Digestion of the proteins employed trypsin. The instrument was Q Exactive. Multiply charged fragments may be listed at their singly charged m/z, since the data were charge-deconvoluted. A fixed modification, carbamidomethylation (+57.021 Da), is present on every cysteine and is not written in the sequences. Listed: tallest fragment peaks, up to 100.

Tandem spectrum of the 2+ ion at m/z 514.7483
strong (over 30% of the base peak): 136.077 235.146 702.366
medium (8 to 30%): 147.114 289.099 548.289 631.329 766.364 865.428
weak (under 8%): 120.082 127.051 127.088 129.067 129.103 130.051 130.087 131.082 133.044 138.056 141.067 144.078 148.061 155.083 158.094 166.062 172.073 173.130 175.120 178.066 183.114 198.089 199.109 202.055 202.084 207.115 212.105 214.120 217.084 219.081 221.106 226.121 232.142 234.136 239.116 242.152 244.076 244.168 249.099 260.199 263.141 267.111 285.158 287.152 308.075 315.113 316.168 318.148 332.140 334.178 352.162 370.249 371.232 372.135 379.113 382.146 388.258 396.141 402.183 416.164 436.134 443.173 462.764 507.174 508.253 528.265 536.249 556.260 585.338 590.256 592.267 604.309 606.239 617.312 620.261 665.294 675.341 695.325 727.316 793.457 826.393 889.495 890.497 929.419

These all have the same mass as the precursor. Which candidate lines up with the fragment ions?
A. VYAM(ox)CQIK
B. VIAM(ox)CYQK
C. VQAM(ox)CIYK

A, VYAM(ox)CQIK. Match counts for b and y ions: 9 for A, 2 for B and 3 for C.

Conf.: 99%
Peak labels: y1-H2O = 129.103; y1-NH3 = 130.087; imm C(cam) = 133.044; imm Y = 136.077; y1 = 147.114; internal AM(ox) = 219.081; a2 = 235.146; internal QI = 242.152; y2 = 260.199; b2 = 263.141; internal CQ = 289.099; internal M(ox)C = 308.075; b3-H2O = 316.168; b3 = 334.178; y3-H2O = 370.249; y3-NH3 = 371.232; internal AM(ox)C = 379.113; internal YAM(ox) = 382.146; y3 = 388.258; internal CQI = 402.183; internal M(ox)CQ = 436.134; internal AM(ox)CQ = 507.174; y4 = 548.289; y5-CH4SO = 631.329; y5 = 695.325; y6-CH4SO = 702.366; y6 = 766.364; y7-CH4SO = 865.428; y7 = 929.419